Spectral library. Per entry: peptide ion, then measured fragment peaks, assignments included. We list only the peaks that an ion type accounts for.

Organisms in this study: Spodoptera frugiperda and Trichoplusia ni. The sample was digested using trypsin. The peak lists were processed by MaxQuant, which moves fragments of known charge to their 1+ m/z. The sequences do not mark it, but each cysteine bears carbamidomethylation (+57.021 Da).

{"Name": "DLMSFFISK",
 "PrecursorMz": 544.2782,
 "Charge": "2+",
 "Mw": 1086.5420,
 "peakList": [[120.08,5,"imm(F)"],[129.10,3,"y_1-H2O"],[147.11,3,"y_1"],[201.12,100,"a_2"],[229.12,24,"b_2"],[234.14,6,"y_2"],[235.11,3,"internal SF"],[347.23,16,"y_3"],[348.14,3,"internal MSF-H2O"],[366.15,6,"internal MSF"],[382.18,14,"internal SFF"],[513.22,5,"internal MSFF"],[641.36,6,"y_5"],[728.40,47,"y_6"],[859.44,53,"y_7"]]}
Certainty: 99%